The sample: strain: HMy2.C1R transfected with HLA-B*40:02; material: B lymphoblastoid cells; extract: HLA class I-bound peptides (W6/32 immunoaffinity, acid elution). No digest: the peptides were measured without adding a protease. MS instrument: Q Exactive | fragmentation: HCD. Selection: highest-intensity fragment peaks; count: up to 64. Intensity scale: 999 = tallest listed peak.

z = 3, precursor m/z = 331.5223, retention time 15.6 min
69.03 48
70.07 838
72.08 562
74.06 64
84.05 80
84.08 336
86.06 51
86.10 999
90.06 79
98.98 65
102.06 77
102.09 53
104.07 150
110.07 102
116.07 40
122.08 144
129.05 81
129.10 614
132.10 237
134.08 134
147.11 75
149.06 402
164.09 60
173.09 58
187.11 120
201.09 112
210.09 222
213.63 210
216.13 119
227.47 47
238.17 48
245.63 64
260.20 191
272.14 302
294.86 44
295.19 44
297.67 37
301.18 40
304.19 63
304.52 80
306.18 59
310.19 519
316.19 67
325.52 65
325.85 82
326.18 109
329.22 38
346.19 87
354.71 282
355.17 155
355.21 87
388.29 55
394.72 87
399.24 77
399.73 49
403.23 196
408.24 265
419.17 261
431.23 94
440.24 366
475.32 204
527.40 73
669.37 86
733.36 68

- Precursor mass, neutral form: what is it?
  (m/z − 1.00728) × 3 = 991.545 Da.

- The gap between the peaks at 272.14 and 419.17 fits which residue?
  Measured gap 147.03 versus residue mass 147.04: a match to methionine (M) with oxidation.

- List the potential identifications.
  RDM(ox)VSKKL
Confidence: very strong, 99%

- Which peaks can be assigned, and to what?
  - 72.08: V immonium
- 84.08: K-NH3 immonium
- 86.10: L/I immonium
- 132.10: y1
- 201.09: b3-H2O^2
- 210.09: b3^2
- 238.17: y4^2
- 260.20: y2
- 272.14: b2
- 310.19: precursor-CH4SO^3
- 325.52: precursor-H2O^3
- 325.85: precursor-NH3^3
- 388.29: y3
- 419.17: b3
- 431.23: b7^2
- 475.32: y4
- 669.37: b6-CH4SO
- 733.36: b6

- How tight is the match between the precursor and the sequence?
  Referenced to the computed m/z of 331.5234, the error is -3.4 ppm.

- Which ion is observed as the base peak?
  Peak m/z 86.10 -> L/I immonium: the immonium ion of leucine or isoleucine.

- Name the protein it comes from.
  Neutrophil cytosol factor 2 (NCF2, P19878), residues 376 to 383.

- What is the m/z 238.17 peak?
  The peak at m/z 238.17 is assigned to y4^2, which represents the last 4 residues (SKKL), charge 2+.